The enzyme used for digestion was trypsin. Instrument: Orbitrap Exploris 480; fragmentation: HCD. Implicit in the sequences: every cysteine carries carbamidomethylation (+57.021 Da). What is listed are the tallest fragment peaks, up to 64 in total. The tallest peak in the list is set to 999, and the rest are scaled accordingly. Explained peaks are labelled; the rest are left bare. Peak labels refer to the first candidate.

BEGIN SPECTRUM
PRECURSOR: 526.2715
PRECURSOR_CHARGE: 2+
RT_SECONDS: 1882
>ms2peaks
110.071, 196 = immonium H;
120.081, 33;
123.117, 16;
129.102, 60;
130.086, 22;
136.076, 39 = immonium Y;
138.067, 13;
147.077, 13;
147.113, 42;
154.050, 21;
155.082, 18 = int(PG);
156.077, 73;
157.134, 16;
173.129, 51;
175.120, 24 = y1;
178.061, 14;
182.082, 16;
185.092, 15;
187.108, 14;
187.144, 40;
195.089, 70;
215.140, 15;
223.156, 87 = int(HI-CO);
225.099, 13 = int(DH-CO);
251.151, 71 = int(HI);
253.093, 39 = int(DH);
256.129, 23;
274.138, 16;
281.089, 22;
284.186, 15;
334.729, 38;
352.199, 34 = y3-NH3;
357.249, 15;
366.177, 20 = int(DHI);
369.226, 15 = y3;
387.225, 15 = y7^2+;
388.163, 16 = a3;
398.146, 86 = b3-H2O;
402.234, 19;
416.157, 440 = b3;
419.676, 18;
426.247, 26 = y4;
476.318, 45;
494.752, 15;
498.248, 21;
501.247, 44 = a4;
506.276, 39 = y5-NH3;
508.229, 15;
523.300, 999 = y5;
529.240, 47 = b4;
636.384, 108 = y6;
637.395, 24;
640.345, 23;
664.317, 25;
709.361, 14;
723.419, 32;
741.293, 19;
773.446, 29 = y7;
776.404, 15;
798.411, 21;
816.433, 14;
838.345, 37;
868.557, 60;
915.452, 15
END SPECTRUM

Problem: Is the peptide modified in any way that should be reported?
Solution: No modification to report.

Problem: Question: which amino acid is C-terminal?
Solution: Arginine, symbol R.

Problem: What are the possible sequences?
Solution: YDHIPGPPR (prob. 99%)
Probable second peptide in the scan: RPISADSAIM(+15.99)NPASK, charge 3, m/z 525.27; its peaks: 147.113 = y1, 402.234 = y4, 640.345 = b6, 776.404 = y7, 798.411 = b8